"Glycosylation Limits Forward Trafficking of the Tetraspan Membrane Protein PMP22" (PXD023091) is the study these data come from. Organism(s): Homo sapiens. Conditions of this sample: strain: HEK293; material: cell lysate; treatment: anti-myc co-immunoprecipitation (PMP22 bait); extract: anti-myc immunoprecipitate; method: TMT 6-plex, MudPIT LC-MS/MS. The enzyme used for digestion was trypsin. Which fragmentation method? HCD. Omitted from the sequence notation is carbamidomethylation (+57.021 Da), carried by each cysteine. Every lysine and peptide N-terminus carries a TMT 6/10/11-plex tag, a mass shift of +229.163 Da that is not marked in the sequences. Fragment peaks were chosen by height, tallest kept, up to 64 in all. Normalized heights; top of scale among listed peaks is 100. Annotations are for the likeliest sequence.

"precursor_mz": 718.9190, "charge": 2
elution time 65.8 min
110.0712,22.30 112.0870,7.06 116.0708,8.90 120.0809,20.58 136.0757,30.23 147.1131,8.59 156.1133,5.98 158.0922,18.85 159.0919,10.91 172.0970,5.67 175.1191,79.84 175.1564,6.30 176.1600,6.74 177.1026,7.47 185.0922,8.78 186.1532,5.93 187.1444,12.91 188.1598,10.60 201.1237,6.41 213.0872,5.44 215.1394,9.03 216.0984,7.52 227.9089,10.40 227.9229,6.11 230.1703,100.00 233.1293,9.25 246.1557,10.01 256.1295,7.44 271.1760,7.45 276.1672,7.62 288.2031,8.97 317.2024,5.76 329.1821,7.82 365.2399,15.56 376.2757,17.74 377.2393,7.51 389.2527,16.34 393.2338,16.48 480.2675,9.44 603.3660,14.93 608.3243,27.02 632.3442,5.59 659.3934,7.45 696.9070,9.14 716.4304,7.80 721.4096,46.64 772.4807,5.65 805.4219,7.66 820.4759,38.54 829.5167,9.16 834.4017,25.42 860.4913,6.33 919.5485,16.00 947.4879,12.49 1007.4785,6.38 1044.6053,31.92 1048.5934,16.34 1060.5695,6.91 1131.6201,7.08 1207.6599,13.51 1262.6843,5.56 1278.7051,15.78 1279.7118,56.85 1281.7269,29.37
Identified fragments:
230.1703,intact tag
175.1191,y1
721.4096,b4
820.4759,b5
1044.6053,y9
136.0757,imm. Y
608.3243,b3
158.0922,y1-NH3
393.2338,b1
389.2527,y3
1048.5934,b7
919.5485,b6
365.2399,a1
187.1444,internal TI-CO
480.2675,b2
829.5167,y7
215.1394,internal TI
288.2031,y2
329.1821,internal SQL
716.4304,y6
216.0984,internal SQ
271.1760,y2-NH3
1131.6201,b8-H2O
112.0870,imm. R-NH3
Candidates:
1. YSQLVVETIR - secure
Modified residues: only the fixed ones | Formula: C62[13C]4H110N15[15N]O19 | Calculated mass: 1435.8238 Da | Intensity explained: 55% | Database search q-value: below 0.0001 | Source protein: Histone H1.10 (H1-10, Q92522) | Organism: Homo sapiens